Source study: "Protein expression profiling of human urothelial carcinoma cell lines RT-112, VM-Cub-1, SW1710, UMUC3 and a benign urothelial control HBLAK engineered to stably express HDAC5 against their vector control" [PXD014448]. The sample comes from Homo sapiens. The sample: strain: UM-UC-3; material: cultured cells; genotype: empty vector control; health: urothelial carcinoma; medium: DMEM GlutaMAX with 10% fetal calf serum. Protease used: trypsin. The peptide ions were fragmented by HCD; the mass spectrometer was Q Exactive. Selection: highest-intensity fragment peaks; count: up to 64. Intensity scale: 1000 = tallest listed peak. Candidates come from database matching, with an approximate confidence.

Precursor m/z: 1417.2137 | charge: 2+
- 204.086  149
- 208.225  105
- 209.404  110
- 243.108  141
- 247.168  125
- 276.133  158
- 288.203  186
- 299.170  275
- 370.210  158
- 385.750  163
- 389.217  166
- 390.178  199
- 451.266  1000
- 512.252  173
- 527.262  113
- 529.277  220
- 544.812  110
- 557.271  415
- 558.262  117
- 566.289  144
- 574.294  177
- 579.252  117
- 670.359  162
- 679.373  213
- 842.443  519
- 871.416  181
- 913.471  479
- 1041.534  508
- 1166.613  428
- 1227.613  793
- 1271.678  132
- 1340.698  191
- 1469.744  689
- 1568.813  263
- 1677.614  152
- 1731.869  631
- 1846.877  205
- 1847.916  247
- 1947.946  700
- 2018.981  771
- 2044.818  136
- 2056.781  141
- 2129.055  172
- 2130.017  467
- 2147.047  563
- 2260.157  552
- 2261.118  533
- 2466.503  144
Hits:
- ALNAGFIQATDYVEIWQAYLDYLR (99%)
Molecular formula: C133H193N31O38 | Calculated mass: 2832.4123 Da | Matched intensity: 75% | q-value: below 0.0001 | Residues whose order the peaks leave open: A1-N3, G5-F6, L23-R24
Peak annotations: int(NAG) (243.108), int(AGF) (276.133), y2 (288.203), b3 (299.170), b4 (370.210), int(FIQ) (389.217), int(NAGF) (390.178), y3 (451.266), b6-NH3 (557.271), y4 (566.289), b6 (574.294), b7-NH3 (670.359), y5 (679.373), y6 (842.443), y7 (913.471), y8 (1041.534), y9 (1227.613), y10 (1340.698), y11 (1469.744), y12 (1568.813), y13 (1731.869), y14 (1846.877), y15 (1947.946), y16 (2018.981), y17-H2O (2129.055), y17-NH3 (2130.017), y17 (2147.047), y18 (2260.157)